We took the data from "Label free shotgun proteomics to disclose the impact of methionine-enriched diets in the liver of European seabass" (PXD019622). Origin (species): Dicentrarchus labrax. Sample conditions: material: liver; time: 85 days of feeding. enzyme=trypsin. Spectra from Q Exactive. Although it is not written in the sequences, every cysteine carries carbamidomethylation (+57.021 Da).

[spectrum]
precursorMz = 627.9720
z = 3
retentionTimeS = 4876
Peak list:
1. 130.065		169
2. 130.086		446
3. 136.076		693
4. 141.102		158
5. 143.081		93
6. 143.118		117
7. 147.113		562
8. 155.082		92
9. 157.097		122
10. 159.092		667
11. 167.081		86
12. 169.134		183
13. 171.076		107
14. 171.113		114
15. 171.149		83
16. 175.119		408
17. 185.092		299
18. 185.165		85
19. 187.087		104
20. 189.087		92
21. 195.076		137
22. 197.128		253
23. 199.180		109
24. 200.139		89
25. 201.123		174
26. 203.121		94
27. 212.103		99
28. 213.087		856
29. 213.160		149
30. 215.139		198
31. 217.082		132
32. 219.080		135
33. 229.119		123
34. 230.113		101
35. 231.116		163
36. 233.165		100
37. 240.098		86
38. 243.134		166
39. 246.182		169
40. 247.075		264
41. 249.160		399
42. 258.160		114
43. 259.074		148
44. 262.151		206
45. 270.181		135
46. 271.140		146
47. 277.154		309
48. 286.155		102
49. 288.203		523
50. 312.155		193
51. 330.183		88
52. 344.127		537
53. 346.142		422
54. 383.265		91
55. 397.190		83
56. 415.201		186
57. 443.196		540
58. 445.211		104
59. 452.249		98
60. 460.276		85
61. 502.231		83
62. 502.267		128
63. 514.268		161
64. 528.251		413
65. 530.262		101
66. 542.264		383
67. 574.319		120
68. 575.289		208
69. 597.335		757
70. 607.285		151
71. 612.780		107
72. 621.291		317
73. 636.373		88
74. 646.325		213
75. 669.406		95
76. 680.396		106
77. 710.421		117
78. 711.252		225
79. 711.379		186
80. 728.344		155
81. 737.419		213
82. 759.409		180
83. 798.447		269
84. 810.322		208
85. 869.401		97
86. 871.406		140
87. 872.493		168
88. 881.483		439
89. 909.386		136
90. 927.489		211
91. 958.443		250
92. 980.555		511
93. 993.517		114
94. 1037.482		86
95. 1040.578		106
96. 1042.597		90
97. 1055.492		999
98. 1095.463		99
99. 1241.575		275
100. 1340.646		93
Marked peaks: y1-17 130.086 | y1 147.113 | Imm-W 159.092 | a2 169.134 | b2 197.128 | y2 246.182 | b3 312.155 | internal MVV 330.183 | internal PDM 344.127 | internal DMV 346.142 | a4 415.201 | b4 443.196 | internal DMVV 445.211 | y4 460.276 | a5 514.268 | y9^2 528.251 | b5 542.264 | y5 574.319 | y10-17^2 612.780 | y10^2 621.291 | internal PSCHND 711.252 | y6 711.379 | internal PDMVVW 728.344 | y7 871.406 | y8 958.443 | y9-18 1037.482 | y9 1055.492 | y10 1241.575 | y11 1340.646
Hits:
- VPDMVVWPSCHNDVVK (99%)
Modifications: only the fixed ones
Precursor mass error: +1.5 ppm
Cleavages seen: 13 of 15
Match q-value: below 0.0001
Protein: Alkylglycerone-phosphate synthase (agps, A0A8P4K9Y8)
Protein positions: 181-196
Neutral mass: 1880.894 Da
Probable second peptide in the scan: IYVGNLPPDIR/2 at m/z 628.85, with y1 175.119 | b2 277.154 | y2 288.203 | y5 597.335 | y6 710.421 | y8 881.483 | y9 980.555